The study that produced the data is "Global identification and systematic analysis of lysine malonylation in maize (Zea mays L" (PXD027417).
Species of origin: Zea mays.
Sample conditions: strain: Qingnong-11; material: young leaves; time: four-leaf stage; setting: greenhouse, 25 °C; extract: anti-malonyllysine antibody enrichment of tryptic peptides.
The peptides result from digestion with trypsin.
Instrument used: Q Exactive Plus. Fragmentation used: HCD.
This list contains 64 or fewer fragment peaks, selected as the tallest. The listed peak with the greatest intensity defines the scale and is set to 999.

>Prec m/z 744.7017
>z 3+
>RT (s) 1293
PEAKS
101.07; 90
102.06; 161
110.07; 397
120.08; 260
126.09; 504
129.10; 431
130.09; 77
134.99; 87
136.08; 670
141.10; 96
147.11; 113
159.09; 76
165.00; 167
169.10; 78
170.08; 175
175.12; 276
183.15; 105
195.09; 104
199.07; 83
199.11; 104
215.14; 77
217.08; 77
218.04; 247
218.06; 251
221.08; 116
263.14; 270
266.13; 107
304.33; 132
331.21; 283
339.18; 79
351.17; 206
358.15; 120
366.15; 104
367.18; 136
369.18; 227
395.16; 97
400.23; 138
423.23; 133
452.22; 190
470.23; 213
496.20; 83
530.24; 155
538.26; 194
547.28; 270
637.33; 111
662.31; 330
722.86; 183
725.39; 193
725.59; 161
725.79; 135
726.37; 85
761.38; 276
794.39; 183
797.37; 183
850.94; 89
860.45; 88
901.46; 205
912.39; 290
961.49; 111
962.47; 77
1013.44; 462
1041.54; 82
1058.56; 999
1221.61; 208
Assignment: ESK[Malonyl]TLTAGHYPTVVDTDVGR - very high
Molecular formula: C95H150N26O36; Monoisotopic mass: 2231.0706 Da; Precursor mass error: +5.7 ppm; Cleavages seen: 13 of 19; Source protein: Omega-amidase, chloroplastic (Zm00014a_010363, A0A317YJ97); Position in protein: 204-223; Protein's organism: Zea mays; Observed mass: 2231.083 Da; Order not fixed by the main ion series: E1-S2, T6-H9, T16-D17, V18-G19
Matched peaks: 175.12: y1+ | 331.21: y3+ | 547.28: y5+ | 662.31: y6+ | 761.38: y7+ | 860.45: y8+ | 961.49: y9+ | 1058.56: y10+ | 1221.61: y11+ | 794.39: y15++ | 850.94: y16++ | 901.46: y17++ | 217.08: b2+ | 199.07: b2-H2O+ | 102.06: a1+ | 266.13: internal AGH | 358.15: internal GHY | 367.18: internal TAGH | 110.07: imm. H | 136.08: imm. Y